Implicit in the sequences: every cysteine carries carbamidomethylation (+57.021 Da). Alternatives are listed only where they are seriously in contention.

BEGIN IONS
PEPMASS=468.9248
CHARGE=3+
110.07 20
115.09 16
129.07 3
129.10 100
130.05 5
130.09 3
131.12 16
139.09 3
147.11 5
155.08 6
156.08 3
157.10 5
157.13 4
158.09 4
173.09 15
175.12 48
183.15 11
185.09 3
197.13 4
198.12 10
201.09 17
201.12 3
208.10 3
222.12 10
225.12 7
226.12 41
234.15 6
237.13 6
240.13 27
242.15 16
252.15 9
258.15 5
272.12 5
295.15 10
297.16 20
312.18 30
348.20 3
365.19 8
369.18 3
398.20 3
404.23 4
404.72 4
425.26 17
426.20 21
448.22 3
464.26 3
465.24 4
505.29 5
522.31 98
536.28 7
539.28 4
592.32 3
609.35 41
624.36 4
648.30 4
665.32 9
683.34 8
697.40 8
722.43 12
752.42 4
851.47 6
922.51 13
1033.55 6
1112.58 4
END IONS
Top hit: EKPQAEISPIHR
Probability: 99%
PTMs: none | Calculated mass: 1403.7521 Da | Precursor mass error: +0.3 ppm | Explained intensity: 64% | Bonds covered: 9 of 11 | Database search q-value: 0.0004 | Precursor neutral mass: 1403.753 Da | Peptide ends: one end was not made by the enzyme
Assignments:
110.07	imm H
157.10	int. SP-CO
158.09	y1-NH3
173.09	int. AE-CO
175.12	y1
185.09	int. SP
198.12	int. PQ-CO
201.09	int. AE
201.12	int. IS
226.12	int. PQ
240.13	b2-H2O
258.15	b2
295.15	y2-NH3
297.16	int. PQA
312.18	y2
348.20	int. PIH
425.26	y3
426.20	int. PQAE
465.24	b4-H2O
505.29	y4-NH3
522.31	y4
536.28	b5-H2O
539.28	int. PQAEI
592.32	y5-NH3
609.35	y5
665.32	b6-H2O
683.34	b6
722.43	y6
851.47	y7
922.51	y8
1033.55	y9-NH3

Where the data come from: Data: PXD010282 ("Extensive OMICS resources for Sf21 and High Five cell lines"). Species listed for the study: Spodoptera frugiperda and Trichoplusia ni. Sample conditions: strain: Sf21; material: cells; extract: tryptic peptides, high pH reversed-phase prefractionated; method: MaxQuant Andromeda peak list, HCD FTMS. Proteins were cut into peptides with trypsin. Where isotope peaks gave a fragment's charge, it was converted to its singly charged m/z.